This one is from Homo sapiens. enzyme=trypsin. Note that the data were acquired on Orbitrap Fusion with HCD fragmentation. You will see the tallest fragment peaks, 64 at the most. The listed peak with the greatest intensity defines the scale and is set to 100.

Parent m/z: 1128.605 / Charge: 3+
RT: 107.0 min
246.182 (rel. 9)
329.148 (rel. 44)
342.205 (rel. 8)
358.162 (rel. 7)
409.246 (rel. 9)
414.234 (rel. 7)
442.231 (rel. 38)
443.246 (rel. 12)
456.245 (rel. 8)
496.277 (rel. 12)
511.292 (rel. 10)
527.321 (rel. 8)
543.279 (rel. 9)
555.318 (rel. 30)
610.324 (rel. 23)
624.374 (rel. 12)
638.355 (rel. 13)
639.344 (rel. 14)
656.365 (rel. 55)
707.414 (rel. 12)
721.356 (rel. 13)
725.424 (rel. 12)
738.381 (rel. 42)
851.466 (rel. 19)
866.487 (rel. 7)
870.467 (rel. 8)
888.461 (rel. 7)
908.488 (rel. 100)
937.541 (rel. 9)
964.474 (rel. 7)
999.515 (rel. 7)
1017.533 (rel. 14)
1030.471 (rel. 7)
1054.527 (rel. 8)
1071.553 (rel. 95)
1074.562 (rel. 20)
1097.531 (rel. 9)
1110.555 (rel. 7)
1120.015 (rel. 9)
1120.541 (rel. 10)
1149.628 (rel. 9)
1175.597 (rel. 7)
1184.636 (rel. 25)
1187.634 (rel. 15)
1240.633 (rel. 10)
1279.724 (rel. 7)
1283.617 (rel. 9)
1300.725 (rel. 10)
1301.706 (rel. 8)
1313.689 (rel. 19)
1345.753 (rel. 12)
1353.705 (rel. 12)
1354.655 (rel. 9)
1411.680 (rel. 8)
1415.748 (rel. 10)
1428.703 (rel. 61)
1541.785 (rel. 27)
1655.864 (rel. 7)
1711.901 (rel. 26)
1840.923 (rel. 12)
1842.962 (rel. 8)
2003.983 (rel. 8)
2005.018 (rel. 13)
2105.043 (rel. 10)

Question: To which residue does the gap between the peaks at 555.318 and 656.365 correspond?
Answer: A difference of 101.047 is observed; it matches threonine (T), residue mass 101.048.

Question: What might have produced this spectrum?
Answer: NVDLLTPLATQLTYEGLIDEIYGIQNSYVK [firm]

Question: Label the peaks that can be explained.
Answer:
246.182 y2
409.246 y3
496.277 y4
610.324 y5
738.381 y6
851.466 y7
908.488 y8
1071.553 y9
1184.636 y10
1313.689 y11
1428.703 y12
1541.785 y13
1711.901 y15
1840.923 y16
2003.983 y17
2105.043 y18
329.148 b3
442.231 b4
555.318 b5
656.365 b6
866.487 b8
937.541 b9
1279.724 b12
1842.962 b17
721.356 y6-NH3
1054.527 y9-NH3
1411.680 y12-NH3
638.355 b6-H2O
639.344 b6-NH3
1149.628 b11-NH3
1655.864 b15-NH3
414.234 a4
527.321 a5
342.205 internal DLL
358.162 internal IDE
511.292 internal PLATQ
624.374 internal PLATQL

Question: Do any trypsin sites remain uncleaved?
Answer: The peptide contains none.

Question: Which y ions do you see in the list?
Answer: y2, y3, y4, y5, y6, y7, y8, y9, y10, y11, y12, y13, y15, y16, y17 and y18.

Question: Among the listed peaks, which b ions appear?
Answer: b3, b4, b5, b6, b8, b9, b12 and b17.

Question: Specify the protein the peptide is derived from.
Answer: Vacuolar protein sorting-associated protein 33A (VPS33A, Q96AX1), residues 233 to 262.